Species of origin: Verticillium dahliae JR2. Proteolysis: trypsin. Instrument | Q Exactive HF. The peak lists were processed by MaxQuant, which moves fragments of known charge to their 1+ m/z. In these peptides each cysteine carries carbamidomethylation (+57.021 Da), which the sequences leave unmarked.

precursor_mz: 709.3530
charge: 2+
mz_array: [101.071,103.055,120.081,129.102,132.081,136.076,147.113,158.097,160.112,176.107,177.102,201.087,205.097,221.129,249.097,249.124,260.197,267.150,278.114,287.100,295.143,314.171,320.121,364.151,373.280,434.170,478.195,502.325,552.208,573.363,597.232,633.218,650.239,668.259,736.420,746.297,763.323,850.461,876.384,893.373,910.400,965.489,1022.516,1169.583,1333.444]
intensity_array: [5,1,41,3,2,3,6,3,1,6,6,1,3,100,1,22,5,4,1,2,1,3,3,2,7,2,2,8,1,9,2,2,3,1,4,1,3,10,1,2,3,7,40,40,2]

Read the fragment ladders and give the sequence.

The neutral mass of the precursor (m/z 709.3530, 2+) is 1416.691 Da.

The y series goes from the C-terminus, and its starting value is water plus a proton (19.018):
y1 147.113: +128.095 = K
y2 260.197: +113.084 = L/I
y3 373.280: +113.083 = L/I
y4 502.325: +129.045 = E
y5 573.363: +71.038 = A
y6 736.420: +163.057 = Y
y7 850.461: +114.041 = N
y8 965.489: +115.028 = D
y9 1022.516: +57.027 = G
y10 1169.583: +147.067 = F
Gap from the last y ion to MH+: 248.12 = maybe F + T; order not shown

Putting the steps together: {248.12}FGDNYAELLK. This is not a full sequence. Mass does not tell L from I, so L stands for either.

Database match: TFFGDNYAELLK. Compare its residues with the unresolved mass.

248.12: TF, 248.116 by calculation
Calculated mass 1416.693 Da; observed 1416.691 Da.

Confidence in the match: 99%
Matched peaks: immonium F 120.081, y1-H2O 129.102, immonium Y 136.076, y1 147.113, int(FG-CO) 177.102, int(AE) 201.087, int(FG) 205.097, a2 221.129, b2 249.124, y2 260.197, int(FF-CO) 267.150, int(NY) 278.114, int(GDN) 287.100, int(FF) 295.143, int(AEL) 314.171, int(YAE) 364.151, y3 373.280, int(FGDN) 434.170, int(NYAE) 478.195, y4 502.325, y5 573.363, y6 736.420, y7 850.461, y8 965.489, y9 1022.516, y10 1169.583